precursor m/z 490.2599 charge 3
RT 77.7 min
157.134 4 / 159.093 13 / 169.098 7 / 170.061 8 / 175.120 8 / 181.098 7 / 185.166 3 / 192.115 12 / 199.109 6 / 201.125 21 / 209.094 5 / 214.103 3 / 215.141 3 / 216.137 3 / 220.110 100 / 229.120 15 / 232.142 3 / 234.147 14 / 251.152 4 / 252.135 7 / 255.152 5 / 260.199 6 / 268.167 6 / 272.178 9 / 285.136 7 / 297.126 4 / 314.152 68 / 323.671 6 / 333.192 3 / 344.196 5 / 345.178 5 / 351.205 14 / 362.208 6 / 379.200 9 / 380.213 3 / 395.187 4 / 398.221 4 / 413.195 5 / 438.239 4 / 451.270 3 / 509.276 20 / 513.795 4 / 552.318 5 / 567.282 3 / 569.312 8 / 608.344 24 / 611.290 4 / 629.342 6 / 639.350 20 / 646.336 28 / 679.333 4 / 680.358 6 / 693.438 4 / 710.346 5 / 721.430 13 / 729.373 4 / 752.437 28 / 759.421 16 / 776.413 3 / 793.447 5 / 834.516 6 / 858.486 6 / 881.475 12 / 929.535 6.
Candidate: YKEPAVIHFQSK plus a sodium ion in place of a proton (+21.982 Da), site not determined - probable
Peak assignments: {"216.137": "y2-H2O", "234.147": "y2", "323.671": "y5++", "344.196": "y3-H2O", "345.178": "y3-NH3", "362.208": "y3", "380.213": "y6++", "509.276": "y4", "513.795": "y9++", "611.290": "b5", "646.336": "y5", "710.346": "b6", "759.421": "y6", "858.486": "y7", "929.535": "y8"}

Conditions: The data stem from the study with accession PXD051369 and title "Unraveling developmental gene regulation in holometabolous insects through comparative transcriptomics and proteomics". The sample material stems from Bombyx mori. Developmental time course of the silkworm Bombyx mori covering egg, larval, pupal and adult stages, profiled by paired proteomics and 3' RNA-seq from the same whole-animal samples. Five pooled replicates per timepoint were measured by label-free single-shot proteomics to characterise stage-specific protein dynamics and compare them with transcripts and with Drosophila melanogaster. Experimental condition: material: whole animal; time: egg, freshly laid (white); stage: egg. Enzymatic digestion was performed using trypsin. Run on Orbitrap Exploris 480, fragmented with HCD.